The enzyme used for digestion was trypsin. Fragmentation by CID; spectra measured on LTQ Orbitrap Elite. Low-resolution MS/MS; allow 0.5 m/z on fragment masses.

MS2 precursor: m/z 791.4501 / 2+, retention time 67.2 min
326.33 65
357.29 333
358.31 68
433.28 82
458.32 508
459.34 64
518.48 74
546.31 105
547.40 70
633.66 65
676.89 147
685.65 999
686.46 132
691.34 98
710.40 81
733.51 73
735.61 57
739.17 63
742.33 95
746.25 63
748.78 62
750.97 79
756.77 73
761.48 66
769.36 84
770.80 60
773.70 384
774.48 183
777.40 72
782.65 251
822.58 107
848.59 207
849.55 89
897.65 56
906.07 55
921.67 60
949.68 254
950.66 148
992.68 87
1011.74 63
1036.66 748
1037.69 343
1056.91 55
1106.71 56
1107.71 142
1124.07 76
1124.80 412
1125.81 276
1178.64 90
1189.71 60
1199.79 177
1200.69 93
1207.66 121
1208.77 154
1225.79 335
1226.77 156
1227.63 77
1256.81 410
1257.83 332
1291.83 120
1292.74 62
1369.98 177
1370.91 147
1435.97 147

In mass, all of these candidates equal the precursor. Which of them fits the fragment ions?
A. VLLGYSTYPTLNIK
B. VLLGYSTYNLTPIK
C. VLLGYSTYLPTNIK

B - VLLGYSTYNLTPIK. The counts of b and y ions that match are 15 for A, 19 for B and 16 for C.

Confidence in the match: 99%
Interpreted peaks: 357.29 y3, 458.32 y4, 848.59 y7, 949.68 y8, 1036.66 y9, 1199.79 y10, 1256.81 y11, 1369.98 y12, 742.33 y13^2+, 326.33 b3, 633.66 b6, 897.65 b8, 1011.74 b9, 1124.80 b10, 1225.79 b11, 1435.97 b13, 1106.71 b10-H2O, 1107.71 b10-NH3, 1208.77 b11-NH3, 518.48 a5, 685.65 y6 or y12^2+, 782.65 precursor-H2O^2+, 358.31 y3 13C, 459.34 y4 13C, 849.55 y7 13C, 950.66 y8 13C, 1037.69 y9 13C, 1125.81 b10 13C, 1200.69 y10 13C, 1226.77 b11 13C, 1257.83 y11 13C, 1370.91 y12 13C